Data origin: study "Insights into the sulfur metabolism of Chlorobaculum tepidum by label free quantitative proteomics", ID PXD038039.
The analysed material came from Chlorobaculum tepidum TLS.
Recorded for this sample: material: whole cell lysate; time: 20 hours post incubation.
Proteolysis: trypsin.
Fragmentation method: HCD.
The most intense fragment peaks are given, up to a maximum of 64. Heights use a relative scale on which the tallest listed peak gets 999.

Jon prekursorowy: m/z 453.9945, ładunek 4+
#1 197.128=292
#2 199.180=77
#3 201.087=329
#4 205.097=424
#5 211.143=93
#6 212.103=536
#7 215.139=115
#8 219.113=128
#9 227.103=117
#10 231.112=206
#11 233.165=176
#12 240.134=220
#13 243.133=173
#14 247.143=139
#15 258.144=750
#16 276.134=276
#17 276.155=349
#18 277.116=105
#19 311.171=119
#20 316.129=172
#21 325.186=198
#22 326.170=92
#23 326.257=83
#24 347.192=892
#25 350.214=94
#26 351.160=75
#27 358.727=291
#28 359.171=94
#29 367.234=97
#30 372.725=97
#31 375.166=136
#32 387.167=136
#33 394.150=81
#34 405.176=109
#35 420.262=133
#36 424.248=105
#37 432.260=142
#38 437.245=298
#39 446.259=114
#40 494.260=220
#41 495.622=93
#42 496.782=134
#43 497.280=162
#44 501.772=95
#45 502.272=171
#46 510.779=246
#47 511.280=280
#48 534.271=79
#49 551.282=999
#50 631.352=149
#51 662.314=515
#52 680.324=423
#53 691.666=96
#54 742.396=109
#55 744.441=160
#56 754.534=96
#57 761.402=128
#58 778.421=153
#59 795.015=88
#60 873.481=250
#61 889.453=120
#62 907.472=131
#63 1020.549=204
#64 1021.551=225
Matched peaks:
int AE	201.09
int GF	205.10
int PN	212.10
int IE-CO	215.14
int FA	219.11
int IE	243.13
y2-H2O	258.14
int GFA	276.13
y2	276.16
int EF	277.12
int PNI	325.19
y3	347.19
b6(2+)	372.73
int YPN	375.17
int EGFA	405.18
b3	420.26
b7(2+)	437.25
y4	494.26
b8-H2O(2+)	501.77
b8(2+)	510.78
b8(2+) M+1	511.28
y5	551.28
b5	631.35
y6-H2O	662.31
y6	680.32
b6	744.44
b7	873.48
b8	1020.55
b8 M+1	1021.55
Plausible peptides: {"KKYPNIEFLEGFAEK": "99%"}
Modified residues: none; Formula: C86H129N19O24; Precursor error: +1.7 ppm; Intensity explained: 66%; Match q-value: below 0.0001; Order taken from the database: K1-Y3, P4-N5, E14-K15